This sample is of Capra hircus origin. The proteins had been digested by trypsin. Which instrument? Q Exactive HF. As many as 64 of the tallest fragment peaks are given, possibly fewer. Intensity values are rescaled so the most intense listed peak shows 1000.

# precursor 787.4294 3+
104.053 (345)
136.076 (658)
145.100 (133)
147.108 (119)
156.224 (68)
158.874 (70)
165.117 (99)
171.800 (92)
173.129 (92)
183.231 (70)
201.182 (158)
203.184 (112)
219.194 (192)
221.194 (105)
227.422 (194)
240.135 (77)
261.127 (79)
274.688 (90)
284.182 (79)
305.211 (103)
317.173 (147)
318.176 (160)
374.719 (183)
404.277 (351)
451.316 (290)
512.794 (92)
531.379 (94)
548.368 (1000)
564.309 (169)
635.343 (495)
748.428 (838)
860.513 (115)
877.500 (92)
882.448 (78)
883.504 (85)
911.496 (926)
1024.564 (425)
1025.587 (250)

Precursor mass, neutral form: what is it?
First m/z − 1.00728, then × 3: 2359.266 Da.

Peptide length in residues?
It has 16 residues.

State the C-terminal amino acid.
Lysine, i.e. K.

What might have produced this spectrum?
(+304.21)-VC(+57.02)ALYIMAGTVDDVPK(+304.21)
Est. probability: 0.99

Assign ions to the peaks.
451.316 = y1 +K(+304.21), 548.368 = y2 +P, 274.688 = y2^2, 877.500 = y5 +DDV, 404.277 = b1 +(+304.21)-V, 564.309 = b2 +C(+57.02), 635.343 = b3 +A, 748.428 = b4 +L, 911.496 = b5 +Y, 1024.564 = b6 +I, 104.053 = imm(M), 136.076 = imm(Y), 305.211 = tag ion

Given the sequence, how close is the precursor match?
Error -3.3 ppm vs. calculated m/z 787.4320.

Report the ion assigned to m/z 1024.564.
The peak at m/z 1024.564 comes from b6, that is, the first 6 residues (VCALYI), charge 1+.

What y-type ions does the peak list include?
y1, y2 and y5.

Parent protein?
Malectin (A0A8C2RBW0), residues 196 to 211; number of other genes with the same peptide: 1.